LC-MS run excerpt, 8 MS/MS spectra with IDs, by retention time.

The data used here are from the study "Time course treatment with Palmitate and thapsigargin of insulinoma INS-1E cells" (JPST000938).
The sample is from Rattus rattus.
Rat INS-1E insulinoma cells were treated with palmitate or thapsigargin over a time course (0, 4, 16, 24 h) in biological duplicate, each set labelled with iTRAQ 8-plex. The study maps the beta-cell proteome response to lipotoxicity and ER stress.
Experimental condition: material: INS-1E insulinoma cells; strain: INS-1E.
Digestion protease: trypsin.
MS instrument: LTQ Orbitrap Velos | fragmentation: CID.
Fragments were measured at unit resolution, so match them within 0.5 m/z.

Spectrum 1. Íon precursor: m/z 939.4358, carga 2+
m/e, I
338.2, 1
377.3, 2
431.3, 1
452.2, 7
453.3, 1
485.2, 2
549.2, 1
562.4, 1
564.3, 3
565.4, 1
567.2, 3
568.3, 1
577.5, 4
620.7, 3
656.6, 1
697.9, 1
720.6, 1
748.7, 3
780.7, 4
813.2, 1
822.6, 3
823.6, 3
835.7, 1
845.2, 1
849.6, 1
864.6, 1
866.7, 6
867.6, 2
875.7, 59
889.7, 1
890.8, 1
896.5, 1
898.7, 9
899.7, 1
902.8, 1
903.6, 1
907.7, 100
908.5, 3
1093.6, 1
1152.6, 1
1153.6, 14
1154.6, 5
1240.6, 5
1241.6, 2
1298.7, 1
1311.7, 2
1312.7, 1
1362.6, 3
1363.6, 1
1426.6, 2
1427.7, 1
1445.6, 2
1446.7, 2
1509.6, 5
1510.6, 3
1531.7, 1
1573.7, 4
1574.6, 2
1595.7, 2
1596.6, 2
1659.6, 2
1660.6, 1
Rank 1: (+42.01)-M(+15.99)ETM(+15.99)ASPGK(+304.21)DNYR, probability 90%
Backbone bonds with an ion: 5 of 12
Explained peaks: {"y_2": 338.2, "y_3": 452.2, "y_3 isotope": 453.3, "y_7^2": 577.5, "y_8^2": 620.7, "y_11^2": 780.7, "y_7": 1153.6, "y_7 isotope": 1154.6, "y_8": 1240.6, "y_8 isotope": 1241.6, "b_10": 1426.6, "b_10 isotope": 1427.7}

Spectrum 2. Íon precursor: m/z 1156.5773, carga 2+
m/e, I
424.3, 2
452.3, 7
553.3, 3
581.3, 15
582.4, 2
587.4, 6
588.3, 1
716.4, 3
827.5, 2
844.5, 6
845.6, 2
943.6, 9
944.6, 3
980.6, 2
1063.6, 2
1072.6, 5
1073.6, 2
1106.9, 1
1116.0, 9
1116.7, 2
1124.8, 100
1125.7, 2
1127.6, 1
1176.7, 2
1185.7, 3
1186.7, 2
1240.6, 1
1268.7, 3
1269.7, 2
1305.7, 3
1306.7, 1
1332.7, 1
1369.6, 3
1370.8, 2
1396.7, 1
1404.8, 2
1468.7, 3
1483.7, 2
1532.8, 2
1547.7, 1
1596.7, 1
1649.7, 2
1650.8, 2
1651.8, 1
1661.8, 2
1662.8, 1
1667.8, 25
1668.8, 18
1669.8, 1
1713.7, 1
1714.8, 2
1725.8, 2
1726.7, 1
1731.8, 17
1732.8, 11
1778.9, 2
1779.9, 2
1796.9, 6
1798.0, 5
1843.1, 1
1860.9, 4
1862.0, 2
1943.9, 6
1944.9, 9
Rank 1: (+304.21)-FEPSSQM(+15.99)IEVQEGQNLR, probability 99%
Backbone bonds with an ion: 9 of 16
Explained peaks: {"a_1": 424.3, "b_1": 452.3, "a_2": 553.3, "b_2": 581.3, "b_2 isotope": 582.4, "y_5": 587.4, "y_5 isotope": 588.3, "y_6": 716.4, "y_7": 844.5, "y_7 isotope": 845.6, "y_8": 943.6, "y_8 isotope": 944.6, "b_6": 980.6, "y_9": 1072.6, "y_9 isotope": 1073.6, "b_7": 1127.6, "y_10": 1185.7, "y_10 isotope": 1186.7, "b_9": 1369.6, "b_9 isotope": 1370.8, "b_10": 1468.7, "y_15": 1731.8, "y_15 isotope": 1732.8, "y_16": 1860.9, "y_16 isotope": 1862.0}

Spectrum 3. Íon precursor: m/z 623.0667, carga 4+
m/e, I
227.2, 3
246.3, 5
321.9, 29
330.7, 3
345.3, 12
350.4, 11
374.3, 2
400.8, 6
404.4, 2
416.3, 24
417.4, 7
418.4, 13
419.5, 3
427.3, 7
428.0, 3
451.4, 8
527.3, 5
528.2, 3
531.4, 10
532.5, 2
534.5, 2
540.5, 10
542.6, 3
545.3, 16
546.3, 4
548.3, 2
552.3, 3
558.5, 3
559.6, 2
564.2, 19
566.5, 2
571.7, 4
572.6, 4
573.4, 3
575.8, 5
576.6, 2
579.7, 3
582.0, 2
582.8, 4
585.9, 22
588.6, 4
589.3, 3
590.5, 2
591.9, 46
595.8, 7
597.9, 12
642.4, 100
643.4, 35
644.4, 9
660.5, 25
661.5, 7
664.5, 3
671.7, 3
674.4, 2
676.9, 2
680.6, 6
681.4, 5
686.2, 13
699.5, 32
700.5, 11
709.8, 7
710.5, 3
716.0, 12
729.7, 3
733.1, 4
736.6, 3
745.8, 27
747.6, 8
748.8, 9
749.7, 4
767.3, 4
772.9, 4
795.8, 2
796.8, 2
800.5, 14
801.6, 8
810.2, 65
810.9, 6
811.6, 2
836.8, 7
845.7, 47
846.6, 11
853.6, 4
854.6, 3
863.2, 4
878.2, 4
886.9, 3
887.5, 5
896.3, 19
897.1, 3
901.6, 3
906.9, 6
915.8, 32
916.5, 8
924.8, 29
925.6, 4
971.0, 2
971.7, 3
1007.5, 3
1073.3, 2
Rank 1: (+304.21)-LLESPYHSEEEATGPEAVAR, probability 99%
Backbone bonds with an ion: 13 of 19
Explained peaks: {"y_2": 246.3, "y_6^2": 321.9, "y_3": 345.3, "y_7^2": 350.4, "y_4": 416.3, "y_4 isotope": 417.4, "b_1": 418.4, "b_1 isotope": 419.5, "y_5-H2O": 527.3, "b_2": 531.4, "b_2 isotope": 532.5, "y_5": 545.3, "y_5 isotope": 546.3, "y_6": 642.4, "y_6 isotope": 643.4, "b_3": 660.5, "b_3 isotope": 661.5, "y_7": 699.5, "y_7 isotope": 700.5, "b_10^2": 745.8, "b_4": 747.6, "y_8": 800.5, "y_8 isotope": 801.6, "b_11^2": 810.2, "b_12^2": 845.7, "b_13^2": 896.3, "y_17^2": 915.8, "b_14^2": 924.8}

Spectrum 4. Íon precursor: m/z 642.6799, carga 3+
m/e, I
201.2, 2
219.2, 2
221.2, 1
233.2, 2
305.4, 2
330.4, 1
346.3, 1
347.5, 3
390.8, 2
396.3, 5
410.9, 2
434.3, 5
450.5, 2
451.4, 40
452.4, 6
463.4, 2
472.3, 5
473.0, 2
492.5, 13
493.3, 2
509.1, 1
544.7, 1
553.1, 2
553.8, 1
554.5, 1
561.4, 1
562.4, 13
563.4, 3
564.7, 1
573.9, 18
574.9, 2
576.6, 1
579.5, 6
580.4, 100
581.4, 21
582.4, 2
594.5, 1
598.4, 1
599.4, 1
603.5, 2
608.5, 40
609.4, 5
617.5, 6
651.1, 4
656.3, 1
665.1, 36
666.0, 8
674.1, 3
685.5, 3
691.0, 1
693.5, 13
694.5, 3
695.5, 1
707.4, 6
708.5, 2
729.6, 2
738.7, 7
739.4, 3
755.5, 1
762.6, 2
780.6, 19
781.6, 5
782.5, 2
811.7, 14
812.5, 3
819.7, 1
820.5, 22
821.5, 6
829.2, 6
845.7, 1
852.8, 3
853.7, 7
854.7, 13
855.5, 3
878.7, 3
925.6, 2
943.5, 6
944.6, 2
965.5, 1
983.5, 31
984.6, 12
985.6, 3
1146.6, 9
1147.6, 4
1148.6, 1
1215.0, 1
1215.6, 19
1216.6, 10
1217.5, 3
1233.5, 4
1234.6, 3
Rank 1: (+304.21)-ESGELYYSIEK(+304.21), probability 99%
Backbone bonds with an ion: 7 of 10
Explained peaks: {"y_3^2": 347.5, "y_1": 451.4, "y_1 isotope": 452.4, "y_5^2": 472.3, "b_6^2": 492.5, "y_2-H2O": 562.4, "b_7^2": 573.9, "y_2": 580.4, "y_2 isotope": 581.4, "b_8-H2O^2": 608.5, "b_8^2": 617.5, "b_9-H2O^2": 665.1, "b_9^2": 674.1, "y_3": 693.5, "b_4": 707.4, "b_4 isotope": 708.5, "y_4-H2O": 762.6, "y_4": 780.6, "y_4 isotope": 781.6, "b_5": 820.5, "b_5 isotope": 821.5, "y_5": 943.5, "y_5 isotope": 944.6, "b_6": 983.5, "b_6 isotope": 984.6, "b_7": 1146.6, "b_7 isotope": 1147.6, "b_8-H2O": 1215.6, "b_8-H2O isotope": 1216.6, "b_8": 1233.5, "b_8 isotope": 1234.6}

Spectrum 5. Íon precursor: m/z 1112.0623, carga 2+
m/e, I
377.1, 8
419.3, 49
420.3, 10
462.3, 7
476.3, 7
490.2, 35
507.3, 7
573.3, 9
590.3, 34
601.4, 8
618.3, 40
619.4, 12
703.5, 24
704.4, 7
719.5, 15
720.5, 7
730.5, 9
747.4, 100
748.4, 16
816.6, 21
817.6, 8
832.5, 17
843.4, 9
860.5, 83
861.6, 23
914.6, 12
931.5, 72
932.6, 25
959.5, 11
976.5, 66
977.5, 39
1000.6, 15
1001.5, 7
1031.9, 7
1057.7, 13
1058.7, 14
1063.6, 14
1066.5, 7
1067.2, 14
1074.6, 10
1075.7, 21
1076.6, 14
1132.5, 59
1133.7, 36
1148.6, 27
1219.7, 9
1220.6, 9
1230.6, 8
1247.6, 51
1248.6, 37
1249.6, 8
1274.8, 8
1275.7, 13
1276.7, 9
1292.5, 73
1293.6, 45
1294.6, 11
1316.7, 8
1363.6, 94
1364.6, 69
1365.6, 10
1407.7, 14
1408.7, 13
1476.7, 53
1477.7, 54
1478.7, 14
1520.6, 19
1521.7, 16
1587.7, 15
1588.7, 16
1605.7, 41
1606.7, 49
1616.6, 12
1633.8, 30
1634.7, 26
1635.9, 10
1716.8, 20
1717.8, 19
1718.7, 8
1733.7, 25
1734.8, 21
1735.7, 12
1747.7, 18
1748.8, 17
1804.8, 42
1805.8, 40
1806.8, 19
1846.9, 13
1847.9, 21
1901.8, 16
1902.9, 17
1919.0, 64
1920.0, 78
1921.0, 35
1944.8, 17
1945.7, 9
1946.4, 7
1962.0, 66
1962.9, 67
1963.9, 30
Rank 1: (+304.21)-NAQELAC(+57.02)GVC(+57.02)LLNVDSR, probability 99%
Backbone bonds with an ion: 15 of 16
Explained peaks: {"y_3": 377.1, "b_1": 419.3, "b_1 isotope": 420.3, "a_2": 462.3, "y_4": 476.3, "b_2": 490.2, "y_5-NH3": 573.3, "y_5": 590.3, "b_3-NH3": 601.4, "b_3": 618.3, "b_3 isotope": 619.4, "y_6": 703.5, "y_6 isotope": 704.4, "a_4": 719.5, "b_4": 747.4, "b_4 isotope": 748.4, "a_5": 832.5, "b_5-NH3": 843.4, "b_5": 860.5, "b_5 isotope": 861.6, "b_6-NH3": 914.6, "b_6": 931.5, "b_6 isotope": 932.6, "y_8-NH3": 959.5, "y_8": 976.5, "y_8 isotope": 977.5, "a_7": 1063.6, "b_7-NH3": 1074.6, "y_10": 1132.5, "y_10 isotope": 1133.7, "b_8": 1148.6, "b_9-NH3": 1230.6, "b_9": 1247.6, "b_9 isotope": 1248.6, "y_11": 1292.5, "y_11 isotope": 1293.6, "y_12": 1363.6, "y_12 isotope": 1364.6, "b_10": 1407.7, "b_10 isotope": 1408.7, "y_13": 1476.7, "y_13 isotope": 1477.7, "b_11": 1520.6, "b_11 isotope": 1521.7, "y_14-H2O": 1587.7, "y_14": 1605.7, "y_14 isotope": 1606.7, "b_12": 1633.8, "b_12 isotope": 1634.7, "y_15-NH3": 1716.8, "y_15-NH3 isotope": 1717.8, "y_15": 1733.7, "y_15 isotope": 1734.8, "b_13": 1747.7, "b_13 isotope": 1748.8, "y_16": 1804.8, "y_16 isotope": 1805.8, "b_14": 1846.9, "b_15-NH3": 1944.8, "b_15-NH3 isotope": 1945.7, "b_15": 1962.0, "b_15 isotope": 1962.9}

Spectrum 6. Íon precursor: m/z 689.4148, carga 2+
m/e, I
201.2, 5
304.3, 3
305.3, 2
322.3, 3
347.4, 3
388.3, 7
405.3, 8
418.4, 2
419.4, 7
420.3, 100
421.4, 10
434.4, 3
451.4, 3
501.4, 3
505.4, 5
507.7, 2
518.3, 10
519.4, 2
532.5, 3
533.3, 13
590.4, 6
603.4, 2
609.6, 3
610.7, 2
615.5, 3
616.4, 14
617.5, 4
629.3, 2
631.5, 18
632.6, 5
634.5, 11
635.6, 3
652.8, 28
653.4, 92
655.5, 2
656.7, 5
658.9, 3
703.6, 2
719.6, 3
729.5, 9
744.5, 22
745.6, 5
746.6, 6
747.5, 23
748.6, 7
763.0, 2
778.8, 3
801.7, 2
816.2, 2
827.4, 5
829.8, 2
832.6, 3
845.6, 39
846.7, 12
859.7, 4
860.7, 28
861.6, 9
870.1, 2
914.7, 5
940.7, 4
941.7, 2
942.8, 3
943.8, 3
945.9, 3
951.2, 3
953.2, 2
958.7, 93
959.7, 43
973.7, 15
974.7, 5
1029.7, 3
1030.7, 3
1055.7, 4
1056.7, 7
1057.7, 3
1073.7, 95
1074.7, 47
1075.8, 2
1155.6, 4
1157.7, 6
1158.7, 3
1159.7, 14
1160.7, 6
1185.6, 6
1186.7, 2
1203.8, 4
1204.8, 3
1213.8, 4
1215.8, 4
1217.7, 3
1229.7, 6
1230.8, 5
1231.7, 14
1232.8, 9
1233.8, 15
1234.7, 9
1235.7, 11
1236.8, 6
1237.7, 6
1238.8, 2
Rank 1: (+304.21)-DLTLLITER, probability 99%
Backbone bonds with an ion: 8 of 8
Explained peaks: {"y_2": 304.3, "y_3-NH3": 388.3, "y_3": 405.3, "b_1": 420.3, "b_1 isotope": 421.4, "a_2": 505.4, "y_4": 518.3, "y_4 isotope": 519.4, "b_2": 533.3, "b_3-H2O": 616.4, "y_5": 631.5, "y_5 isotope": 632.6, "b_3": 634.5, "b_3 isotope": 635.6, "b_4-H2O": 729.5, "y_6": 744.5, "y_6 isotope": 745.6, "b_4": 747.5, "b_4 isotope": 748.6, "a_5": 832.6, "y_7": 845.6, "y_7 isotope": 846.7, "b_5": 860.7, "b_5 isotope": 861.6, "y_8-H2O": 940.7, "y_8": 958.7, "y_8 isotope": 959.7, "b_6": 973.7, "b_6 isotope": 974.7, "b_7-H2O": 1056.7, "b_7-H2O isotope": 1057.7, "b_8": 1203.8, "b_8 isotope": 1204.8}

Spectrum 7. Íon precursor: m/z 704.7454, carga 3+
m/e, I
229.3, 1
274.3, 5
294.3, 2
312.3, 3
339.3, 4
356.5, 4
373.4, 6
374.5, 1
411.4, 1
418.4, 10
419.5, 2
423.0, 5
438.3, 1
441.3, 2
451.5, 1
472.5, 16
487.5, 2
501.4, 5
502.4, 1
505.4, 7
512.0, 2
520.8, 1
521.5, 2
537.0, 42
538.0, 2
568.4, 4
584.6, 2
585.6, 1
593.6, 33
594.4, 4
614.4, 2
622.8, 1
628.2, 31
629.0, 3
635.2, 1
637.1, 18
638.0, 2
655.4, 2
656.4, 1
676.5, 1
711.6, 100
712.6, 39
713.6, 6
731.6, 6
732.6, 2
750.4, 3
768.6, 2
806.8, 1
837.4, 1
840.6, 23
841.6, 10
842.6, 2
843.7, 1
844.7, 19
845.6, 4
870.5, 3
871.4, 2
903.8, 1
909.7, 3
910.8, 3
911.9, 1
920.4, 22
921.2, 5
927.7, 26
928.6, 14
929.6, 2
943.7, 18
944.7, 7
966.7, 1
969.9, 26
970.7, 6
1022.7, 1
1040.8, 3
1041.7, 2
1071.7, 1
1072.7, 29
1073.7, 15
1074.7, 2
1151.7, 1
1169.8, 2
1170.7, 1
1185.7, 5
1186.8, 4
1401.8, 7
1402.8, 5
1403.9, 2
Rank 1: (+304.21)-LSPEIVELSEPLQVVR, probability 99%
Backbone bonds with an ion: 13 of 15
Explained peaks: {"y_2": 274.3, "y_3": 373.4, "y_3 isotope": 374.5, "b_1": 418.4, "b_1 isotope": 419.5, "b_6^2": 472.5, "y_4": 501.4, "y_4 isotope": 502.4, "b_2": 505.4, "b_7^2": 537.0, "b_8^2": 593.6, "b_9-H2O^2": 628.2, "b_9^2": 637.1, "y_6": 711.6, "y_6 isotope": 712.6, "b_4": 731.6, "b_4 isotope": 732.6, "y_7": 840.6, "y_7 isotope": 841.6, "b_5": 844.7, "b_5 isotope": 845.6, "b_13^2": 870.5, "y_8-H2O": 909.7, "b_14^2": 920.4, "y_8": 927.7, "y_8 isotope": 928.6, "b_6": 943.7, "b_6 isotope": 944.7, "b_15^2": 969.9, "y_9": 1040.8, "y_9 isotope": 1041.7, "b_7": 1072.7, "b_7 isotope": 1073.7, "y_10": 1169.8, "y_10 isotope": 1170.7, "b_8": 1185.7, "b_8 isotope": 1186.8, "b_10": 1401.8, "b_10 isotope": 1402.8}

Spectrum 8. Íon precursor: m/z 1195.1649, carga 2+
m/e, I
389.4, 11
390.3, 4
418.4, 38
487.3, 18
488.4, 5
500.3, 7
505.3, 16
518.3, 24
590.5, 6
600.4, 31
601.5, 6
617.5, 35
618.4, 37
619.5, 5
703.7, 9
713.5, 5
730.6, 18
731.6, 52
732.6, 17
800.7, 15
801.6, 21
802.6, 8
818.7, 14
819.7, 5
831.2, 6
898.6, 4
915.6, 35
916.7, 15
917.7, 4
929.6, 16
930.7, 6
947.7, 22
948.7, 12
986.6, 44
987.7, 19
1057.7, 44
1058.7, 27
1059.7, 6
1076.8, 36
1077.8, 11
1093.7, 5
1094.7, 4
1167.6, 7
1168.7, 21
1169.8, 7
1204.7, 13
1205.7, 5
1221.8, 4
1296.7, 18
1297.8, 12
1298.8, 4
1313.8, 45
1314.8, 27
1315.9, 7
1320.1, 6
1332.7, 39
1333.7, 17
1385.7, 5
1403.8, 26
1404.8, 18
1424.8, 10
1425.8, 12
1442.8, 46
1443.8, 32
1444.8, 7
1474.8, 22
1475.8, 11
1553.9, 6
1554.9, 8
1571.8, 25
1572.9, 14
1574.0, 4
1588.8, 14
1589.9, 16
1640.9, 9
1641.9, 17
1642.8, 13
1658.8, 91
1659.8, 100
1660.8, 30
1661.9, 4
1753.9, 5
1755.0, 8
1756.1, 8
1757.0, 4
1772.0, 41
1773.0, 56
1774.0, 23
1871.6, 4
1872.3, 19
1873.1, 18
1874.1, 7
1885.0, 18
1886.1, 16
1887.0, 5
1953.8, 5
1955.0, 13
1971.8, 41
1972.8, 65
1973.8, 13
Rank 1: (+304.21)-LSLLSEEQQAANALVETIR, probability 99%
Backbone bonds with an ion: 16 of 18
Explained peaks: {"y_3": 389.4, "b_1": 418.4, "b_2-H2O": 487.3, "b_2-H2O isotope": 488.4, "y_4-H2O": 500.3, "b_2": 505.3, "y_4": 518.3, "a_3": 590.5, "b_3-H2O": 600.4, "y_5": 617.5, "b_3": 618.4, "b_3 isotope": 619.5, "y_6": 730.6, "b_4": 731.6, "b_4 isotope": 732.6, "b_5-H2O": 800.7, "y_7": 801.6, "y_7 isotope": 802.6, "b_5": 818.7, "b_5 isotope": 819.7, "y_8-NH3": 898.6, "y_8": 915.6, "y_8 isotope": 916.7, "b_6-H2O": 929.6, "b_6-H2O isotope": 930.7, "b_6": 947.7, "b_6 isotope": 948.7, "y_9": 986.6, "y_9 isotope": 987.7, "y_10": 1057.7, "b_7": 1076.8, "b_7 isotope": 1077.8, "y_11-H2O": 1167.6, "y_11-NH3": 1168.7, "y_11-NH3 isotope": 1169.8, "b_8": 1204.7, "b_8 isotope": 1205.7, "y_12-NH3": 1296.7, "y_12-NH3 isotope": 1297.8, "y_12": 1313.8, "b_9": 1332.7, "b_9 isotope": 1333.7, "b_10-H2O": 1385.7, "b_10": 1403.8, "b_10 isotope": 1404.8, "y_13-H2O": 1424.8, "y_13-NH3": 1425.8, "y_13": 1442.8, "y_13 isotope": 1443.8, "b_11": 1474.8, "b_11 isotope": 1475.8, "y_14-H2O": 1553.9, "y_14-NH3": 1554.9, "y_14": 1571.8, "y_14 isotope": 1572.9, "b_12": 1588.8, "b_12 isotope": 1589.9, "y_15-H2O": 1640.9, "b_13-H2O or y_15-NH3": 1641.9, "y_15": 1658.8, "y_15 isotope": 1659.8, "y_16-H2O": 1753.9, "b_14-H2O or y_16-NH3": 1755.0, "y_16": 1772.0, "b_14": 1773.0, "b_14 isotope": 1774.0, "y_17": 1885.0, "y_17 isotope": 1886.1, "y_18-NH3": 1955.0}